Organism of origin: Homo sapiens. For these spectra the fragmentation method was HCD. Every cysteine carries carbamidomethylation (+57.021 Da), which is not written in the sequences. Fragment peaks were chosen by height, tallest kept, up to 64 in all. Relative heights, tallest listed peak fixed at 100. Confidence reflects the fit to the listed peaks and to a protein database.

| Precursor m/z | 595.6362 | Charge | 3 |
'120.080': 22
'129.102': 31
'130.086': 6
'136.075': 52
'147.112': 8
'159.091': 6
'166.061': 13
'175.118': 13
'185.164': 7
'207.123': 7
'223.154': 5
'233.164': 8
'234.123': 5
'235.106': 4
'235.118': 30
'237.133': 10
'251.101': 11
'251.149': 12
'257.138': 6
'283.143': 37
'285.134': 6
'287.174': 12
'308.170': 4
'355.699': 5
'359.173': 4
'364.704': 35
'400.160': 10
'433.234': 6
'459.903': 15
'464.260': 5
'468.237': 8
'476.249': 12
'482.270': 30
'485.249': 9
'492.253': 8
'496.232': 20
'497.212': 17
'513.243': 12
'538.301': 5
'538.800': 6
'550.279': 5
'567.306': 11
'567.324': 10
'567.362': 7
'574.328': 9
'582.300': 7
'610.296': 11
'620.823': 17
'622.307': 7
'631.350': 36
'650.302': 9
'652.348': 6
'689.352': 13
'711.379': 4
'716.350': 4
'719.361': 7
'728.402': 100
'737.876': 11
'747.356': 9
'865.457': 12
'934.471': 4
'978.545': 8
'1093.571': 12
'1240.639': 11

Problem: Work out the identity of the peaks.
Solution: y1 175.118; y5 574.328; y6 631.350; y7 728.402; y7++ 364.704; y8 865.457; y8++ 433.234; y9 978.545; y10 1093.571; y11 1240.639; y11++ 620.823; y12++ 689.352; y12+++ 459.903; y13++ 737.876; y13+++ 492.253; y7-NH3 711.379; y7-H2O++ 355.699; a2 283.143; PH-CO internal 207.123; LH-CO internal 223.154; PH internal 235.118; LH internal 251.149; HF-CO internal 257.138; HF internal 285.134; HFD internal 400.160; PHFD internal 497.212; HFDL internal 513.243; PHFDL internal 610.296; PHFDLH internal 747.356; imm. F 120.080; imm. Y 136.075

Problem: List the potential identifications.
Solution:
1) YFPHFDLHPGSAQLR, confident, 99%